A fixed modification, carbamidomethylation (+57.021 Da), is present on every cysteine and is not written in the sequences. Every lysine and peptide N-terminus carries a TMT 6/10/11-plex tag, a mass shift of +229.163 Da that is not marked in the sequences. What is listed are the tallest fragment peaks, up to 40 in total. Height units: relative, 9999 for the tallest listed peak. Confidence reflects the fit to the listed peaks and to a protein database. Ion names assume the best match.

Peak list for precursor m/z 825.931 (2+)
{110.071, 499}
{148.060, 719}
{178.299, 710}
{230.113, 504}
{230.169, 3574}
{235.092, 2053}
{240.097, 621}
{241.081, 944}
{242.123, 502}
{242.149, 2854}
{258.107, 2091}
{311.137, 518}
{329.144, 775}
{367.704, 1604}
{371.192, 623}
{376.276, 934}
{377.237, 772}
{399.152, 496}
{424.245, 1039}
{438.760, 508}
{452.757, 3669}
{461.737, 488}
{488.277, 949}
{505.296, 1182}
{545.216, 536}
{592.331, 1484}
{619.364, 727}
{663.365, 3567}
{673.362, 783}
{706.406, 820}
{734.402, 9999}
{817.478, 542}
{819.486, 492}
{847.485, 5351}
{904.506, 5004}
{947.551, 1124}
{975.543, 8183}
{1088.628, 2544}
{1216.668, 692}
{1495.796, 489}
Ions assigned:
  148.060 y1 +E
  235.092 y2 +S
  377.237 b1 +F
  505.296 b2 +Q
  592.331 b3 +S
  663.365 b4 +A
  734.402 b5 +A
  847.485 b6 +I
  904.506 b7 +G
  975.543 b8 +A
  1088.628 b9 +L
  545.216 y5-H2O
  706.406 a5
  819.486 a6
  947.551 a8
  230.113 int(SAA)
  240.097 int(QE-H2O)
  242.149 int(LQ)
  258.107 int(QE)
  311.137 int(QEA-H2O)
  329.144 int(QEA)
  371.192 int(LQE)
  230.169 cleaved tag
Candidate sequences:
1. FQSAAIGALQEASE (confidence 99%)
Modified residues: only the fixed ones
Molecular formula: C69[13C]4H116N17[15N]O25
Matched intensity: 78%
Backbone bonds with an ion: 11 of 13
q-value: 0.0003
Peptide ends: one end was not made by the enzyme
Order taken from the database: Q10-A12

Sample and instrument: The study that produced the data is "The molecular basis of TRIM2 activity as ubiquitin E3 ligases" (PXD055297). Species in the dataset: Homo sapiens and Mus musculus. Experimental condition: method: TMT isobaric labelling, high pH reversed-phase fractionation, nanoLC-MS/MS DDA; fraction: fraction 11. Proteolysis was carried out with trypsin. Which fragmentation method? HCD.